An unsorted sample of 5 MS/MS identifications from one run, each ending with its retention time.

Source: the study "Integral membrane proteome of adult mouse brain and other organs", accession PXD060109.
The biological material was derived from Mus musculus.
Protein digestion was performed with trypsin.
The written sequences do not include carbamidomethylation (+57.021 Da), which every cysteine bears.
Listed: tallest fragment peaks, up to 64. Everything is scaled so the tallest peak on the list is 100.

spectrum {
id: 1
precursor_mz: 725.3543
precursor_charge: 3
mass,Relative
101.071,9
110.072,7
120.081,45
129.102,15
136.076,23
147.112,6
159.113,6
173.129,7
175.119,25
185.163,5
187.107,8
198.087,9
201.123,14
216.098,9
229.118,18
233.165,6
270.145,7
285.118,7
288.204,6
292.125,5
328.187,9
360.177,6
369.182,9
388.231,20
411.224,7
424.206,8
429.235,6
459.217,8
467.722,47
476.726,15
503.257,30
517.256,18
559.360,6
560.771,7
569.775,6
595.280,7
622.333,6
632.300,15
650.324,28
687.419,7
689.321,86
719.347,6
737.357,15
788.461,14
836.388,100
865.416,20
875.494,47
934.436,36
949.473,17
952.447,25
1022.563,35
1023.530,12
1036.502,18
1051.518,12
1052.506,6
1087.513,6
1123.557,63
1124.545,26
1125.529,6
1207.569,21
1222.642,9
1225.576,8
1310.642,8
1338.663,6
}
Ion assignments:
mz,ion
175.12,y1
388.23,y3
632.30,y5
689.32,y6
836.39,y7
949.47,y8
1036.50,y9
719.35,y13^2
503.26,b5
650.32,b6
737.36,b7
369.18,b7^2
865.42,b8
952.45,b9
476.73,b9^2
1051.52,b10
569.78,b11^2
1225.58,b12
1338.66,b13
360.18,b7-18^2
424.21,b8-18^2
934.44,b9-18
467.72,b9-18^2
517.26,b10-18^2
560.77,b11-18^2
1207.57,b12-18
622.33,a6
159.11,int(SV-28)
173.13,int(SL-28)
187.11,int(SV)
198.09,int(SQ-18)
201.12,int(SL)
216.10,int(SQ)
101.07,imm Q
120.08,imm F
Possible identities: {"RATSSFSQSVSSLFGEDNVR": "99%"}
Retention time: 107.6 min

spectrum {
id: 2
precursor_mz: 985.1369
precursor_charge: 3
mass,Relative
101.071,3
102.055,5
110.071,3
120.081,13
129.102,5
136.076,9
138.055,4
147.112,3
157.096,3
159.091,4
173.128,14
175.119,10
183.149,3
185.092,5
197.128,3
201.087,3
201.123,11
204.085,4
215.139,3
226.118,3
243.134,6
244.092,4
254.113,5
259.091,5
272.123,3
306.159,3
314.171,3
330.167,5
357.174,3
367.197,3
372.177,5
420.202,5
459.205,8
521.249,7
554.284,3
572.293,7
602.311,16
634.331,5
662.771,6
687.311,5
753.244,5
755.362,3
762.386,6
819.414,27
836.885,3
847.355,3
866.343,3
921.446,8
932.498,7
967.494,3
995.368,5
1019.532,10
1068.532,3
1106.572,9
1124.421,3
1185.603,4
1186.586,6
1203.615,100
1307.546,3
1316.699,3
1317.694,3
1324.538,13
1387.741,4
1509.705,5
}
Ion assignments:
mz,ion
175.12,y1
306.16,y2
420.20,y3
521.25,y4
634.33,y5
762.39,y6
819.41,y7
932.50,y8
1019.53,y9
1106.57,y10
1203.62,y11
602.31,y11^2
1316.70,y12
1387.74,y13
201.12,b2
330.17,b3
459.21,b4
572.29,b5
687.31,b6
847.36,b7
1324.54,b11
1185.60,y11-18
1186.59,y11-17
554.28,b5-18
173.13,a2
157.10,int(PS-28)
185.09,int(PS)
197.13,int(LT-18)
201.09,int(EA)
215.14,int(LT)
243.13,int(IE)
244.09,int(NE)
254.11,int(PSS-18)
259.09,int(EE)
272.12,int(PSS)
314.17,int(IEA)
357.17,int(NEI)
372.18,int(IEE)
101.07,imm Q
102.06,imm E
120.08,imm F
1317.69,y12 M+1
Possible identities: {"SIEELDCSFNEIEALPSSIGQLTNMR": "99%"}
Retention time: 139.6 min

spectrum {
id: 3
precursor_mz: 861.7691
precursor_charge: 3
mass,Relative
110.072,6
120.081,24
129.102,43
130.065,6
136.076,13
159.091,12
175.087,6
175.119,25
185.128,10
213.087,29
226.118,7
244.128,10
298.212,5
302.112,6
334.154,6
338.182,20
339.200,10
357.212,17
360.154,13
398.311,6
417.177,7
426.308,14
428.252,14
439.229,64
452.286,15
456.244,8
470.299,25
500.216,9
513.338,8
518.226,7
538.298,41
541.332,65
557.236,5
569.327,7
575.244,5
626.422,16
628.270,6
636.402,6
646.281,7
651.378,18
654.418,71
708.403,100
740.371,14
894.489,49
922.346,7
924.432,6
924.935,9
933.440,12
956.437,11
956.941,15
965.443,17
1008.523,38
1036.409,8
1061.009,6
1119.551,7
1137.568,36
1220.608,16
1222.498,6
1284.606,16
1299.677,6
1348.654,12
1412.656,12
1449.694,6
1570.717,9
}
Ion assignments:
mz,ion
175.12,y1
338.18,y2
439.23,y3
538.30,y4
651.38,y5
708.40,y6
894.49,y7
1008.52,y8
1137.57,y9
1284.61,y10
1412.66,y12
1570.72,y14
965.44,y17^2
357.21,b3
470.30,b4
541.33,b5
654.42,b6
1119.55,y9-18
1220.61,y10-64
1348.65,y12-64
933.44,y17-64^2
956.44,y17-18^2
339.20,b3-18
452.29,b4-18
636.40,b6-18
513.34,a5
626.42,a6
185.13,int(IA)
213.09,int(PD)
244.13,int(DK)
298.21,int(IAI)
360.15,int(PDF)
417.18,int(PDFG)
426.31,int(KIAI)
428.25,int(DKIA)
518.23,int(PDFGT)
575.24,int(PDFGTG)
120.08,imm F
136.08,imm Y
159.09,imm W
956.94,y17-18^2 M+1
Possible identities: {"LDKIAIPDFGTGAM[+15.9949]ENWGLVTYR": "99%"}
Retention time: 131.0 min

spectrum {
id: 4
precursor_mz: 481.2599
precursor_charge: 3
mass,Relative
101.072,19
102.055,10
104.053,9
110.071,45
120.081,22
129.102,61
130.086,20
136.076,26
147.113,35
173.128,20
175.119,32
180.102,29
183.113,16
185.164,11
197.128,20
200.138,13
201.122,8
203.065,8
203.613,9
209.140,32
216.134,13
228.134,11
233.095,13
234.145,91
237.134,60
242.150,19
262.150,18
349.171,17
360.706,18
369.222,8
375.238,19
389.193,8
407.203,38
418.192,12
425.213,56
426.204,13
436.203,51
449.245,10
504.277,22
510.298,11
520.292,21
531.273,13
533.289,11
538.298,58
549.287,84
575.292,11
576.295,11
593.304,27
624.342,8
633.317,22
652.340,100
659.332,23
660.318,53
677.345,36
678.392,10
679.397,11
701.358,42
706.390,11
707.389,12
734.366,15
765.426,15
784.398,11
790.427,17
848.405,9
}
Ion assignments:
mz,ion
147.11,y1
234.15,y2
349.17,y3
436.20,y4
549.29,y5
677.35,y6
790.43,y7
237.13,b2
425.21,b4
538.30,b5
652.34,b6
765.43,b7
129.10,y1-18
130.09,y1-17
216.13,y2-18
418.19,y4-18
531.27,y5-18
659.33,y6-18
660.32,y6-17
407.20,b4-18
520.29,b5-18
209.14,a2
624.34,a6
173.13,int(LS-28)
183.11,int(LS-18)
200.14,int(LN-28)
201.12,int(LS)
203.07,int(SD)
228.13,int(LN)
242.15,int(IQ)
101.07,imm Q
110.07,imm H
Possible identities: {"HVSTLNIQLSDSK": "99%"}
Another precursor seems to contribute: RYVSSLTEEISR (3+, m/z 480.59): y1 175.12, y2 262.15, y4 504.28, b5 593.30, y5 633.32, b6 706.39, y6 734.37
Retention time: 67.3 min

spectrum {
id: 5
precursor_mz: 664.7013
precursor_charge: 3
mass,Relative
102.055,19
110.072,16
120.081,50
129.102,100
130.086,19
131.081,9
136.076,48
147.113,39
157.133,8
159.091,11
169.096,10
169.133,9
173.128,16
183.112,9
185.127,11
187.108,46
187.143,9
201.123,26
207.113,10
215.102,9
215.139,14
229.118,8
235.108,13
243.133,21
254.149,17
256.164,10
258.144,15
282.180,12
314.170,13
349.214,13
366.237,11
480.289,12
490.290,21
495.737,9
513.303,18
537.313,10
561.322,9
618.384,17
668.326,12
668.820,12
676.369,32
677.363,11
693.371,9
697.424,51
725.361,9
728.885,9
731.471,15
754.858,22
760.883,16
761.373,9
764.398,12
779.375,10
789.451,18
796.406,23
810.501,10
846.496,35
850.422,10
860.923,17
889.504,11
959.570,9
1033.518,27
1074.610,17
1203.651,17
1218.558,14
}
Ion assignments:
mz,ion
147.11,y1
490.29,y4
618.38,y5
731.47,y6
366.24,y6^2
846.50,y7
959.57,y8
480.29,y8^2
1074.61,y9
1203.65,y10
513.30,b5
676.37,b6
789.45,b7
1033.52,b9
129.10,y1-18
130.09,y1-17
258.14,y2-18
796.41,y13-17^2
183.11,b2-17
254.15,b3-17
256.16,int(AAL)
314.17,int(ALE)
102.06,imm E
136.08,imm Y
Possible identities: {"KAALEYLEDIDLKTLEK": "99%"}
Retention time: 120.0 min